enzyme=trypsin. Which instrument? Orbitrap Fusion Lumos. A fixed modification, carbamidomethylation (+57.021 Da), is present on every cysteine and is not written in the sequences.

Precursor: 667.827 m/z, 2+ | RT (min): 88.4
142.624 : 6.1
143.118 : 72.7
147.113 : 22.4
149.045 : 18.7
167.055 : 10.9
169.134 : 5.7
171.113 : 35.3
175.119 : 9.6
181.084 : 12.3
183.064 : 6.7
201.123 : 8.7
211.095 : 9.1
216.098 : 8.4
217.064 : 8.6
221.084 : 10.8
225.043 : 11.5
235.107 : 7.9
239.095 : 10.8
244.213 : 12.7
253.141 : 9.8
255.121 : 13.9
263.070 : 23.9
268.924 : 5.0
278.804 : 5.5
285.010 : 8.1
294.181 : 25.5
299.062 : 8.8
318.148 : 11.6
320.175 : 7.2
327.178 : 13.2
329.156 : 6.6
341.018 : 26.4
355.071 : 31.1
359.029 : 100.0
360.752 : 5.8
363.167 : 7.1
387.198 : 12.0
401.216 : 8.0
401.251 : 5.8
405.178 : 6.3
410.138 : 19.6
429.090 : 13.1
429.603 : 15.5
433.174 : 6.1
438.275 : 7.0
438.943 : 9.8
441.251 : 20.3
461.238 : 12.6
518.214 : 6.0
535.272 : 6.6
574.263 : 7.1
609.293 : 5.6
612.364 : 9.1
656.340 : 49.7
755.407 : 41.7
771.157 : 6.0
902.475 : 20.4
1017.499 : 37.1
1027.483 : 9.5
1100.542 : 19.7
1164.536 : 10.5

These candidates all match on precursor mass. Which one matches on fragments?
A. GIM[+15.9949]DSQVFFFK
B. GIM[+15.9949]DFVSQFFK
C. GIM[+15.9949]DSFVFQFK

Candidate B. Matched b and y fragment ions: 9 for A, 11 for B and 8 for C.

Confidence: 0.99
Annotated peaks: 143.118: a2; 147.113: y1; 171.113: b2; 294.181: y2; 318.148: b3; 363.167: internal SQF; 405.178: a4; 410.138: internal M[+15.9949]DF; 433.174: b4; 441.251: y3; 574.263: y9-NH3 2+; 656.340: y5; 755.407: y6; 902.475: y7; 1017.499: y8; 1100.542: y9-CH4SO; 1164.536: y9